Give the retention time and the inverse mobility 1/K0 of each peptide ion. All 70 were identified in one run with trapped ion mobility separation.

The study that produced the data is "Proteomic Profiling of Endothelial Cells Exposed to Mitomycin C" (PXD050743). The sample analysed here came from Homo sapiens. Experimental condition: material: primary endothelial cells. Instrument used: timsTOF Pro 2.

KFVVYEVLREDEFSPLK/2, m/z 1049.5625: 49.9 min, 1/K0 1.231
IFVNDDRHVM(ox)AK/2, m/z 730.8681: 10.4 min, 1/K0 1.034
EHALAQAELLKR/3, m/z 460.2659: 16.6 min, 1/K0 0.763
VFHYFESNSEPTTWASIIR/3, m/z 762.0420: 50.7 min, 1/K0 0.947
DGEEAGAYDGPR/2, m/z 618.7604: 9.9 min, 1/K0 0.913
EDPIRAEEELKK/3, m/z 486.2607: 13.7 min, 1/K0 0.753
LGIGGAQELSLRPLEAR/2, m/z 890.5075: 41.5 min, 1/K0 1.190
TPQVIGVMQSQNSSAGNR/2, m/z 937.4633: 23.5 min, 1/K0 1.174
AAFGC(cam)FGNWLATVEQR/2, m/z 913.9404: 58.2 min, 1/K0 1.120
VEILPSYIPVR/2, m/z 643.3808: 47.5 min, 1/K0 0.949
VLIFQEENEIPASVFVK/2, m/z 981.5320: 56.8 min, 1/K0 1.185
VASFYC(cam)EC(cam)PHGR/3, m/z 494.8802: 13.5 min, 1/K0 0.803
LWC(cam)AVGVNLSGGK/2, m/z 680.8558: 37.2 min, 1/K0 0.963
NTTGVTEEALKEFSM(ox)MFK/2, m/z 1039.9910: 59.3 min, 1/K0 1.320
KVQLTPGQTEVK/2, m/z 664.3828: 12.7 min, 1/K0 0.986
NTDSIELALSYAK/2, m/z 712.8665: 41.1 min, 1/K0 1.015
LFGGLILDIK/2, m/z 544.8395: 57.1 min, 1/K0 0.881
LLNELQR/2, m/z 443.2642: 17.7 min, 1/K0 0.792
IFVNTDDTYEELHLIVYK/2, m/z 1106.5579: 52.4 min, 1/K0 1.280
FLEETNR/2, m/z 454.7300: 11.3 min, 1/K0 0.817
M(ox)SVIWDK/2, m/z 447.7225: 19.1 min, 1/K0 0.767
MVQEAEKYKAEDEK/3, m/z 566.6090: 7.9 min, 1/K0 0.854
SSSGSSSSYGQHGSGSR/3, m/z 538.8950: 3.8 min, 1/K0 0.787
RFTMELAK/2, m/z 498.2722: 19.3 min, 1/K0 0.897
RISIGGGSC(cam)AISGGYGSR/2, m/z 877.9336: 19.9 min, 1/K0 1.077
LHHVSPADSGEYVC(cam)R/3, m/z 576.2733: 11.2 min, 1/K0 0.830
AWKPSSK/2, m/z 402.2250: 6.4 min, 1/K0 0.750
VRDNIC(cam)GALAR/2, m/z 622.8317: 14.2 min, 1/K0 0.954
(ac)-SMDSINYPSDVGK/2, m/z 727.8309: 22.1 min, 1/K0 1.010
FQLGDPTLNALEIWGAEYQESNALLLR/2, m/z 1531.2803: 63.1 min, 1/K0 1.447
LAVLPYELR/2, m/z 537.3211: 41.4 min, 1/K0 0.878
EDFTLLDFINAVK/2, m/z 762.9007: 62.6 min, 1/K0 1.038
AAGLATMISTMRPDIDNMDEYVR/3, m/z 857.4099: 55.2 min, 1/K0 0.976
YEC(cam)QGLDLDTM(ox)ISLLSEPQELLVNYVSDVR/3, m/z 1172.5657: 63.2 min, 1/K0 1.160
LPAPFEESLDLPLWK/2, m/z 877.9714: 61.3 min, 1/K0 1.131
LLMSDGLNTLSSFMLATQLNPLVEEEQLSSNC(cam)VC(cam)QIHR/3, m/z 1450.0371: 63.0 min, 1/K0 1.260
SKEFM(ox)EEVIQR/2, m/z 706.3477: 14.8 min, 1/K0 0.993
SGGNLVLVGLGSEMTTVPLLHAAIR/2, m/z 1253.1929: 60.9 min, 1/K0 1.464
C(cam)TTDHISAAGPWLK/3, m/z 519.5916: 27.2 min, 1/K0 0.881
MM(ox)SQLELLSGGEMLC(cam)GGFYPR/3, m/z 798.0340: 57.2 min, 1/K0 1.081
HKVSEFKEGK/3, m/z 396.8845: 5.7 min, 1/K0 0.750
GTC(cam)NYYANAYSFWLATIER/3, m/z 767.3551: 61.0 min, 1/K0 0.999
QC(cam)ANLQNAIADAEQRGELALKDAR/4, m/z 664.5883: 48.1 min, 1/K0 0.917
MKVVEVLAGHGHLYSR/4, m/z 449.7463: 24.9 min, 1/K0 0.786
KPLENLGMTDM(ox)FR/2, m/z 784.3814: 28.1 min, 1/K0 1.040
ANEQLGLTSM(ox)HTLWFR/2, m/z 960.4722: 41.9 min, 1/K0 1.180
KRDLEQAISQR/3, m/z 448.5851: 10.3 min, 1/K0 0.736
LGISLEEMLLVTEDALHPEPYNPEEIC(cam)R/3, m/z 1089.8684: 63.2 min, 1/K0 1.095
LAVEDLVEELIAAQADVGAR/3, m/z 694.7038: 63.4 min, 1/K0 0.958
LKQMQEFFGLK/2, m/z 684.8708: 37.2 min, 1/K0 1.018
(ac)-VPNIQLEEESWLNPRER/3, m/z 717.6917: 44.0 min, 1/K0 0.985
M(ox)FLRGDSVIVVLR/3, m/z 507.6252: 42.0 min, 1/K0 0.832
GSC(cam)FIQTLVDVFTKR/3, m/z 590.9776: 61.8 min, 1/K0 0.867
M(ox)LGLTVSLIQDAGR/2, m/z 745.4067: 48.0 min, 1/K0 1.027
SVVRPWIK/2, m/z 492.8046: 19.3 min, 1/K0 0.884
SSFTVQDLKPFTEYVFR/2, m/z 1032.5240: 56.5 min, 1/K0 1.200
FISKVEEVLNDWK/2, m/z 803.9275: 46.8 min, 1/K0 1.112
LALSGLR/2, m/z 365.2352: 7.4 min, 1/K0 0.745
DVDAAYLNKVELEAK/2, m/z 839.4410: 32.6 min, 1/K0 1.126
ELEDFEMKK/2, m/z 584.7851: 17.5 min, 1/K0 0.876
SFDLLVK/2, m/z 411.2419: 35.8 min, 1/K0 0.769
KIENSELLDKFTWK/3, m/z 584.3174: 37.6 min, 1/K0 0.857
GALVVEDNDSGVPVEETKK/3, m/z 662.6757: 21.6 min, 1/K0 0.959
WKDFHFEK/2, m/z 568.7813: 18.3 min, 1/K0 0.898
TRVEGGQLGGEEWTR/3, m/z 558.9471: 17.8 min, 1/K0 0.842
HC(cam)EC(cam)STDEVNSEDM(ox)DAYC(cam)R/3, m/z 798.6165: 10.0 min, 1/K0 0.900
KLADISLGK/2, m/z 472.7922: 18.7 min, 1/K0 0.819
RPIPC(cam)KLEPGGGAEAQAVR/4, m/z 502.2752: 15.4 min, 1/K0 0.871
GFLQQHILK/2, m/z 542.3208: 25.8 min, 1/K0 0.909
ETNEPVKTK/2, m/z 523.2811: 5.7 min, 1/K0 0.872